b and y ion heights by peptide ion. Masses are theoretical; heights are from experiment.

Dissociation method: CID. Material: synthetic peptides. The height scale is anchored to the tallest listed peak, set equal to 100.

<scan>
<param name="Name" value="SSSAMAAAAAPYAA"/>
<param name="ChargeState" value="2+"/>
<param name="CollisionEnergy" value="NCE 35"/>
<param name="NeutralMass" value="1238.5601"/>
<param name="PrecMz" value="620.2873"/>
<m_z>324.155 333.140 421.208 464.181 492.245 535.218 563.282 606.255 634.320 677.292 705.357 748.329 776.394 819.367 1079.483</m_z>
<I>1 1 79 3 96 5 40 48 53 37 7 100 4 87 10</I>
<annotation>"y3" "b4" "y4" "b5" "y5" "b6" "y6" "b7" "y7" "b8" "y8" "b9" "y9" "b10" "b12"</annotation>
</scan>

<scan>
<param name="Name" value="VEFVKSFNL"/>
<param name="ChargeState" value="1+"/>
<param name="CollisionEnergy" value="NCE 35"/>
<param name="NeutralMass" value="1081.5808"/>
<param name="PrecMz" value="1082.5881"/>
<m_z>376.187 475.255 480.245 603.350 608.340 690.382 707.409 837.451 854.477 951.493 983.520</m_z>
<I>48 47 2 25 70 78 33 100 60 85 4</I>
<annotation>"b3" "b4" "y4" "b5" "y5" "b6" "y6" "b7" "y7" "b8" "y8"</annotation>
</scan>

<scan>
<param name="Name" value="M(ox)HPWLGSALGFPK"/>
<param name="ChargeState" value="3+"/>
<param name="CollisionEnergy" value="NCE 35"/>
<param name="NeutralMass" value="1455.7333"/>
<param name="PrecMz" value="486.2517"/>
<m_z>191.581 244.166 281.173 284.620 285.102 316.692 341.163 360.208 369.673 388.719 391.234 413.189 445.261 448.255 505.250 533.761 538.300 561.340 568.234 586.827 607.295 632.377 655.821 681.318 719.409 738.339 776.430 825.371 896.408</m_z>
<I>3 4 5 5 3 4 6 5 4 6 9 8 3 100 61 12 1 24 3 2 3 5 4 9 2 3 4 3 8</I>
<annotation>"b3²⁺" "y2" "y5²⁺" "b4²⁺" "b2" "y6²⁺" "b5²⁺" "y7²⁺" "b6²⁺" "y8²⁺" "y3" "b7²⁺" "y9²⁺" "y4" "b9²⁺" "b10²⁺" "y10²⁺" "y5" "b4" "y11²⁺" "b11²⁺" "y6" "b12²⁺" "b5" "y7" "b6" "y8" "b7" "b8"</annotation>
</scan>

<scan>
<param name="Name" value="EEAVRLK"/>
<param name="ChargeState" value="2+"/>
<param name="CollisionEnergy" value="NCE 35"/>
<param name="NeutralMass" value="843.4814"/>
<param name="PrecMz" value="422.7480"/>
<m_z>293.705 358.227 416.298 515.366 586.404 698.383</m_z>
<I>25 50 75 25 100 25</I>
<annotation>"y5²⁺" "y6²⁺" "y3" "y4" "y5" "b6"</annotation>
</scan>

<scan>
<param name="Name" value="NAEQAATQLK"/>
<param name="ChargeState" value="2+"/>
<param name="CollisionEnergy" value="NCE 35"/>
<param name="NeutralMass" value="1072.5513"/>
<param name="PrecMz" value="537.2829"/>
<m_z>186.087 260.197 280.674 315.130 316.192 380.222 388.255 443.188 444.743 480.261 489.303 514.226 560.340 585.263 631.377 686.310 759.436 814.369 888.479 927.453 959.516</m_z>
<I>29 15 3 37 4 3 24 22 23 20 70 36 73 27 87 12 100 13 87 31 2</I>
<annotation>"b2" "y2" "y5²⁺" "b3" "y6²⁺" "y7²⁺" "y3" "b4" "y8²⁺" "y9²⁺" "y4" "b5" "y5" "b6" "y6" "b7" "y7" "b8" "y8" "b9" "y9"</annotation>
</scan>

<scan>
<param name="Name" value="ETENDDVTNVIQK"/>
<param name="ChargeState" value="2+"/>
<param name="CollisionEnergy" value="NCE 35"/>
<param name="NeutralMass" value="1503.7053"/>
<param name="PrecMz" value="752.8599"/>
<m_z>275.171 360.140 388.255 474.183 487.324 573.293 589.210 601.367 637.815 688.339 702.414 704.237 801.483 803.305 904.353 916.510 1018.396 1031.537 1117.464 1145.580 1230.548 1274.622 1358.607</m_z>
<I>13 1 46 2 21 6 7 35 15 6 100 7 18 10 4 29 4 16 16 13 12 4 11</I>
<annotation>"y2" "b3" "y3" "b4" "y4" "y10²⁺" "b5" "y5" "y11²⁺" "y12²⁺" "y6" "b6" "y7" "b7" "b8" "y8" "b9" "y9" "b10" "y10" "b11" "y11" "b12"</annotation>
</scan>

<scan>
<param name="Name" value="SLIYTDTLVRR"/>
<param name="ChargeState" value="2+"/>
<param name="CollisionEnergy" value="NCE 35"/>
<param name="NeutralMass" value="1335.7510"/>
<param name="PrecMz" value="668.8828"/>
<m_z>201.123 314.207 322.714 331.220 380.227 430.288 477.271 512.283 543.373 568.825 578.318 625.367 644.420 693.345 759.447 794.393 860.495 907.477 1006.546 1023.558 1136.642 1162.647</m_z>
<I>5 13 26 2 5 3 6 13 4 14 2 3 100 13 4 2 5 1 25 5 2 24</I>
<annotation>"b2" "b3" "y5²⁺" "y2" "y6²⁺" "y3" "b4" "y8²⁺" "y4" "y9²⁺" "b5" "y10²⁺" "y5" "b6" "y6" "b7" "y7" "b8" "b9" "y8" "y9" "b10"</annotation>
</scan>

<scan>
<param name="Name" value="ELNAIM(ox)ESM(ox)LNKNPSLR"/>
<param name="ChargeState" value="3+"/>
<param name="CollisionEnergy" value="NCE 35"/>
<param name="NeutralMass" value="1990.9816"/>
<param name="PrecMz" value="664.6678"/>
<m_z>243.134 357.177 414.738 428.214 471.280 472.288 541.298 544.798 586.331 588.314 652.835 726.353 760.858 782.895 818.413 875.435</m_z>
<I>2 3 4 2 4 13 3 5 7 13 100 89 2 58 40 52</I>
<annotation>"b2" "b3" "y7²⁺" "b4" "y8²⁺" "y4" "b5" "y9²⁺" "y5" "y10²⁺" "y11²⁺" "y12²⁺" "b13²⁺" "y13²⁺" "y14²⁺" "y15²⁺"</annotation>
</scan>

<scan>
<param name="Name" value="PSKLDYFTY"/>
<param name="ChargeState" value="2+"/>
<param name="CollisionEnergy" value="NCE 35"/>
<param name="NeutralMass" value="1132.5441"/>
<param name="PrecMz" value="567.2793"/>
<m_z>182.081 185.092 283.129 313.187 426.271 430.197 475.237 476.742 541.298 593.261 704.361 708.288 821.372 851.430 949.467 952.477 1036.499</m_z>
<I>31 3 89 11 26 18 2 82 71 19 52 2 8 100 13 63 13</I>
<annotation>"y1" "b2" "y2" "b3" "b4" "y3" "y7²⁺" "b8²⁺" "b5" "y4" "b6" "y5" "y6" "b7" "y7" "b8" "y8"</annotation>
</scan>

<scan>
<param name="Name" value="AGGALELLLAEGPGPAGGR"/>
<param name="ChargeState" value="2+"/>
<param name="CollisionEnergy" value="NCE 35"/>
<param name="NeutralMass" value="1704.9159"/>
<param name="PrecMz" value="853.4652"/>
<m_z>289.162 457.252 499.251 514.273 611.326 612.335 668.347 725.419 797.390 838.503 868.427 909.540 981.511 1038.583 1094.595 1095.604 1207.679 1249.679 1336.722 1417.769 1474.790 1531.812</m_z>
<I>3 7 2 2 66 14 100 19 41 33 47 34 25 64 11 51 6 7 2 8 2 2</I>
<annotation>"y3" "y5" "b6" "y6" "y7" "b7" "y8" "b8" "y9" "b9" "y10" "b10" "y11" "b11" "y12" "b12" "y13" "b14" "y14" "b16" "b17" "b18"</annotation>
</scan>

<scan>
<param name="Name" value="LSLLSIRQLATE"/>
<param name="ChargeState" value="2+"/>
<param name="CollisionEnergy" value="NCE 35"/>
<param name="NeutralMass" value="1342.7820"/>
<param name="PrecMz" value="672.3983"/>
<m_z>201.123 249.108 314.207 320.145 359.198 392.258 427.292 433.229 512.829 514.324 515.798 548.348 561.288 572.340 598.872 615.856 627.408 717.389 783.509 830.473 911.567 917.505 1024.651 1030.589 1095.688 1143.673 1196.736</m_z>
<I>1 32 10 11 2 2 9 4 8 10 7 18 9 16 48 5 13 64 16 35 14 61 66 19 100 4 6</I>
<annotation>"b2" "y2" "b3" "y3" "y6²⁺" "b7²⁺" "b4" "y4" "b9²⁺" "b5" "y9²⁺" "b10²⁺" "y5" "y10²⁺" "b11²⁺" "y11²⁺" "b6" "y6" "b7" "y7" "b8" "y8" "b9" "y9" "b10" "y10" "b11"</annotation>
</scan>

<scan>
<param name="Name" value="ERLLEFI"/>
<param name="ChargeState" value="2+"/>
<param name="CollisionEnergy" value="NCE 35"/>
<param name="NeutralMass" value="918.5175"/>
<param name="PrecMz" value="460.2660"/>
<m_z>132.102 279.170 286.151 394.719 395.745 399.235 408.213 512.319 521.297 634.381 641.362 788.430</m_z>
<I>9 93 5 28 11 4 16 28 3 7 82 100</I>
<annotation>"y1" "y2" "b2" "b6²⁺" "y6²⁺" "b3" "y3" "b4" "y4" "y5" "b5" "b6"</annotation>
</scan>

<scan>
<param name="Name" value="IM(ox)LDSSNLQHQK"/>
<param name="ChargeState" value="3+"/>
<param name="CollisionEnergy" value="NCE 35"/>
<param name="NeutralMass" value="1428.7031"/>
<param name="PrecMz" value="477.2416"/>
<m_z>261.127 275.171 327.190 374.211 384.212 412.230 427.728 471.244 489.238 528.757 540.289 576.270 578.277 585.299 642.306 653.373 658.817 777.345</m_z>
<I>10 3 2 2 2 4 3 12 2 8 4 8 5 100 6 2 43 3</I>
<annotation>"b2" "y2" "y5²⁺" "b3" "y6²⁺" "y3" "y7²⁺" "y8²⁺" "b4" "y9²⁺" "y4" "b5" "b10²⁺" "y10²⁺" "b11²⁺" "y5" "y11²⁺" "b7"</annotation>
</scan>